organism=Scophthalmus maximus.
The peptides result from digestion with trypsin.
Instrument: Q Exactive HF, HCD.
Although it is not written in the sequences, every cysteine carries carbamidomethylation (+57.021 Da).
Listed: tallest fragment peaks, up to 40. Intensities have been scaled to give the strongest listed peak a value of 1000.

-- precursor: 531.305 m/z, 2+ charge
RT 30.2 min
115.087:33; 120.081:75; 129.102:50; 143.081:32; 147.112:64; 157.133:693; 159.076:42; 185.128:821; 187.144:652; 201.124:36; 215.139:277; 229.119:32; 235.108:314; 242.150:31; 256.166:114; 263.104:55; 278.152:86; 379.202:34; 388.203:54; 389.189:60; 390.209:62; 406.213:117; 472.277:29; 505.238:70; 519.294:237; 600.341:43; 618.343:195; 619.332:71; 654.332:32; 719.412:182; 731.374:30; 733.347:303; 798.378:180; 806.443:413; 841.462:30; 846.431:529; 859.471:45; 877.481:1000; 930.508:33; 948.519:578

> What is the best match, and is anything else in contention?
IAASTVLQMK
Match confidence: 0.99
Other contenders: none

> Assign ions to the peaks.
- y1, 147.112
- y2, 278.152
- y3, 406.213
- y4, 519.294
- y6, 719.412
- y7, 806.443
- y8, 877.481
- y9, 948.519
- b2, 185.128
- b3, 256.166
- y1-18, 129.102
- y3-18, 388.203
- y3-17, 389.189
- y8-18, 859.471
- y9-18, 930.508
- a2, 157.133
- int. AA-28, 115.087
- int. AA, 143.081
- int. AS, 159.076
- int. TV, 201.124
- int. LQ, 242.150
Further peaks fit a co-eluting peptide: TLLDIDNTR [z=2] - b2 215.139, y3 390.209, y4 505.238, y6 733.347, y7 846.431